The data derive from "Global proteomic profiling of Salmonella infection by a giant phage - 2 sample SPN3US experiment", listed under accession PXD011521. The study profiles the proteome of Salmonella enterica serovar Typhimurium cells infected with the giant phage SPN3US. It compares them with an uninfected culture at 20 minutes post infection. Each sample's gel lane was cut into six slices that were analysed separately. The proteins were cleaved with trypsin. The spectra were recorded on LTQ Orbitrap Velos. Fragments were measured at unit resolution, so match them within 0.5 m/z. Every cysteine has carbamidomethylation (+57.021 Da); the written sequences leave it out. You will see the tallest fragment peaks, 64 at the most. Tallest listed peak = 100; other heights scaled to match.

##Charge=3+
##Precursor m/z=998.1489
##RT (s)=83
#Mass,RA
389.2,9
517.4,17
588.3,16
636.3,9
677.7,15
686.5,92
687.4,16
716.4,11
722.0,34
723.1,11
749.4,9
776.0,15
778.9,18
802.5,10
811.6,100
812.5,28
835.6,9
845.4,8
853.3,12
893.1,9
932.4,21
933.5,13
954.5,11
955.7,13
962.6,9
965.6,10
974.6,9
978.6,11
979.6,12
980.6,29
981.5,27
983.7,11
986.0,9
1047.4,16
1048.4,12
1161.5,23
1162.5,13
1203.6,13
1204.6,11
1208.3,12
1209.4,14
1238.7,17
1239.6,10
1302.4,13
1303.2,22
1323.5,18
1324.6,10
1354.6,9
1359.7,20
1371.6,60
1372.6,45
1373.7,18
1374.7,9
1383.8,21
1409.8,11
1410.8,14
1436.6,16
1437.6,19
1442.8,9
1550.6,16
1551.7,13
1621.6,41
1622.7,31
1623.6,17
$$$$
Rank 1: NIYAEYVHFADLNAPLNDSEQAQLTR 0.50; else NLYAEYVHFADLNAPLNDSEQAQLTR 0.50
The sequence fits with Ile and with Leu.
Peaks accounted for for the first candidate: y3 = 389.2, y4 = 517.4, y5 = 588.3, y6 = 716.4, y7 = 845.4, y8 = 932.4, y9 = 1047.4, y10 = 1161.5, y12 = 1371.6, y12^2 = 686.5, y13 = 1442.8, y13^2 = 722.0, y14^2 = 778.9, y15^2 = 835.6, y16^2 = 893.1, b7 = 853.3, b10 = 1208.3, b11 = 1323.5, b12 = 1436.6, b13 = 1550.6, b13^2 = 776.0, b14 = 1621.6, b14^2 = 811.6, b22^2 = 1238.7, b23^2 = 1302.4, b25^2 = 1409.8, y12-17 = 1354.6, y8 M+1 = 933.5, y9 M+1 = 1048.4, y10 M+1 = 1162.5, b11 M+1 = 1324.6, y12 M+1 = 1372.6, b13 M+1 = 1551.7, b14 M+1 = 1622.7